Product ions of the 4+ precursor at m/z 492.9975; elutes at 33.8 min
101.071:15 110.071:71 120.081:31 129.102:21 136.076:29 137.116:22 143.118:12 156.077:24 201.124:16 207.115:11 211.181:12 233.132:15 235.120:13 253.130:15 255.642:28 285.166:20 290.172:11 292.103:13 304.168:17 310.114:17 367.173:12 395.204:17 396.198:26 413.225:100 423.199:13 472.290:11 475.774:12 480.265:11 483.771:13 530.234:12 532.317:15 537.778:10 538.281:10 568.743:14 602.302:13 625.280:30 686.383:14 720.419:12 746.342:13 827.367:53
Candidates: {"QRQPPLLGDHPAEYGGPH": "98%"}
Mods: none | Calculated monoisotopic mass: 1967.9602 Da | Error: +0.3 ppm | Bond coverage: 11 of 17 | Organism: Homo sapiens | Precursor neutral mass: 1967.961 Da | Order not fixed by the main ion series: Q1-R2, G8-H10, P11-E13
Interpreted peaks: 413.23 b3 | 110.07 H immonium | 827.37 y8 | 625.28 y12²⁺ | 136.08 Y immonium | 255.64 b4²⁺ | 396.20 b3-NH3 | 156.08 y1 | 285.17 b2 | 304.17 b5²⁺ | 310.11 internal GDH | 101.07 a1 | 253.13 y2 | 568.74 y11²⁺ | 235.12 y2-H2O | 423.20 internal LGDH | 720.42 b6 | 367.17 y4 | 530.23 y5 | 207.12 b3²⁺

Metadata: Derived from Homo sapiens. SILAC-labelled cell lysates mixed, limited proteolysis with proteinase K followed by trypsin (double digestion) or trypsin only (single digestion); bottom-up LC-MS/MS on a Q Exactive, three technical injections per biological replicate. Sample details: strain: MCF-7; material: cell lysate; method: SILAC, Q Exactive; silac pair: MCF-7 vs MCF-7 control. MS/MS fragmentation: HCD.